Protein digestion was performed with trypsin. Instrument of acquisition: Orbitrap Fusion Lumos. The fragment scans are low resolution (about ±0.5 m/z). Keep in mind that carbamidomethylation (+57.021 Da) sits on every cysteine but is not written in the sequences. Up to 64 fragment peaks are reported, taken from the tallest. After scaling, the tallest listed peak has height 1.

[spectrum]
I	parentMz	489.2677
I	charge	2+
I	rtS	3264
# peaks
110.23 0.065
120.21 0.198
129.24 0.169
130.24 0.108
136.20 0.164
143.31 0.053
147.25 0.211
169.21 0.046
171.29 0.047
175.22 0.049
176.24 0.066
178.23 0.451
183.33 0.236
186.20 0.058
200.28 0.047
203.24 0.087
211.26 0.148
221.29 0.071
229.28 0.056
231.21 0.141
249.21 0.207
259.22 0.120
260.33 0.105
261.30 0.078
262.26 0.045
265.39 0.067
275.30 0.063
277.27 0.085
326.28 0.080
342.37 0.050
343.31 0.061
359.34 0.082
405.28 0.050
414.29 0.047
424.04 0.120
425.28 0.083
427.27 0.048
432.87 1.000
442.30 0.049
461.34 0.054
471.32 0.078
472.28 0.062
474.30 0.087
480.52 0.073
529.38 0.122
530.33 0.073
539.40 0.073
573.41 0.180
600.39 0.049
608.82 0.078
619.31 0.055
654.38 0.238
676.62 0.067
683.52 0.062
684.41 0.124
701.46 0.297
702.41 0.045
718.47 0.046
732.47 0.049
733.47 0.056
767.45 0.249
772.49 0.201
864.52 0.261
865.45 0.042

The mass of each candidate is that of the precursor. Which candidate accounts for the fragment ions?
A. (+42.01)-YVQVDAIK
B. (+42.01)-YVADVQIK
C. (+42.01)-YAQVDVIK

Answer: C
Counting the matched b and y ions gives 5 for A, 4 for B and 11 for C.

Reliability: highly likely, 85%
Matched peaks:
ion	m/z
y1-H2O	129.24
imm. Y	136.20
y1	147.25
a1	178.23
a2	249.21
b2-H2O	259.22
b2	277.27
y3	359.34
b3	405.28
y4	474.30
y5	573.41
b5	619.31
y6-H2O	683.52
y6-NH3	684.41
y6	701.46
y6 isotope	702.41
b6	718.47
y7	772.49